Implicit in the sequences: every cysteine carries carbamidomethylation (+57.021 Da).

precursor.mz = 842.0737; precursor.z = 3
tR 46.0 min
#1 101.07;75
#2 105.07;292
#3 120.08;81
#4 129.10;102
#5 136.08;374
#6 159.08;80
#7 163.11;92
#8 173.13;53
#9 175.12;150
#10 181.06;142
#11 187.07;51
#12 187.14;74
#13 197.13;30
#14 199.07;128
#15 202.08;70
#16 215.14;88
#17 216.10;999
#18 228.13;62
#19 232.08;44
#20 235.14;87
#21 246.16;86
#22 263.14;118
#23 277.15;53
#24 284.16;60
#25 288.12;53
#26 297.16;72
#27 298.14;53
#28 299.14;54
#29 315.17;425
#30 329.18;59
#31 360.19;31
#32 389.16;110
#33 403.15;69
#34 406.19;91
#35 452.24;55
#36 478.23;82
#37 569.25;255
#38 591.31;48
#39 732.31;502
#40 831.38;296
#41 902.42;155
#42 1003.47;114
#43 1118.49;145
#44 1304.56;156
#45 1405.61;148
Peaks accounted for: 216.10 b2; 732.31 y5; 315.17 b3; 136.08 imm(Y); 831.38 y6; 569.25 y4; 1304.56 y11; 902.42 y7; 175.12 y1; 1405.61 y12; 1118.49 y9; 199.07 b2-NH3; 263.14 internal-VY; 1003.47 y8; 389.16 y3-NH3; 406.19 y3; 215.14 internal-LT; 235.14 internal-VY-CO; 246.16 y2; 478.23 b4; 159.08 internal-TG; 101.07 imm(Q); 187.14 internal-LT-CO; 297.16 b3-H2O; 202.08 internal-NS; 403.15 internal-TGED; 228.13 internal-QV; 329.18 internal-TLN; 288.12 internal-TGE; 298.14 b3-NH3; 277.15 internal-YL; 187.07 internal-GE; 591.31 b5; 232.08 internal-CA; 197.13 internal-LT-H2O
Matches: {"SQVYLTLNSLTGEDTAVYYCAR": "99%"}
Mods: only the fixed ones; Calculated mass: 2523.1952 Da; Precursor mass error: +1.6 ppm; Intensity explained: 85%; Bond coverage: 15 of 21; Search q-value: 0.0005; Taxon: Equus caballus

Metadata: Derived from Equus caballus. The peptides result from digestion with trypsin. Spectra were acquired on Q Exactive.